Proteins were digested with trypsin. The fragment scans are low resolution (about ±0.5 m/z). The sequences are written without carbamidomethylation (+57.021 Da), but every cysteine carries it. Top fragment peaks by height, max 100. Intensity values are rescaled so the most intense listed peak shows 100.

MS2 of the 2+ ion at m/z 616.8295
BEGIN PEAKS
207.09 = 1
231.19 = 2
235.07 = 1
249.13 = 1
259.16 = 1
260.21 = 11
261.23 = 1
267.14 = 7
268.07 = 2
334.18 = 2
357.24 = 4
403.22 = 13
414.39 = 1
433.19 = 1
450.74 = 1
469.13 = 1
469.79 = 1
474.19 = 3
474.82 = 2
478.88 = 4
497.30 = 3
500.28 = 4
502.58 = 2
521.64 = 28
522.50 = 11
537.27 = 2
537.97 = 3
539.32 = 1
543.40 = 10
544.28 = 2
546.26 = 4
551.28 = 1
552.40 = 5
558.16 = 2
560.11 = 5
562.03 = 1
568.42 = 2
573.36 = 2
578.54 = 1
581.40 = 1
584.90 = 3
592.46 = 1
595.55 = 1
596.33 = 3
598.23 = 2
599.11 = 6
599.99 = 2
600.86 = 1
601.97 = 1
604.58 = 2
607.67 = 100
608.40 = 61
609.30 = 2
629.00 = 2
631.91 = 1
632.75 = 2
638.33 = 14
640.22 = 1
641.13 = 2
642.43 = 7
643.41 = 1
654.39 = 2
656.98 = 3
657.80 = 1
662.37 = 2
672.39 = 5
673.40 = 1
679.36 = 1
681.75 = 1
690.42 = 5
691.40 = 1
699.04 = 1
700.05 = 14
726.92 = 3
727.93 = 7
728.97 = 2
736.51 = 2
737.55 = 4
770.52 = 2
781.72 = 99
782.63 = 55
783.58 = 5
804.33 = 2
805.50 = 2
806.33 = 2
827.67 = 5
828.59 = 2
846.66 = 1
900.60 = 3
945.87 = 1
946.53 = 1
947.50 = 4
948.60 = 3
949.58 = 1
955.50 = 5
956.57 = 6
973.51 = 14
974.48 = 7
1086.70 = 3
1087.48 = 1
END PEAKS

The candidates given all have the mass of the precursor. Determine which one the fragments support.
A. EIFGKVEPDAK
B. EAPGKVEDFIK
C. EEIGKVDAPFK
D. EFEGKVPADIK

The answer is D, EFEGKVPADIK. Matched b and y ion counts: 5 for A, 6 for B, 8 for C and 12 for D.

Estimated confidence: very strong, 99%
Peak labels: 260.21: y2, 357.24: y3-H2O, 543.40: y5, 544.28: y5 isotope, 552.40: y10++, 607.67: precursor-H2O++, 642.43: y6, 643.41: y6 isotope, 672.39: b6-H2O, 690.42: b6, 691.40: b6 isotope, 770.52: y7, 827.67: y8, 828.59: y8 isotope, 955.50: b9-H2O, 973.51: b9, 974.48: b9 isotope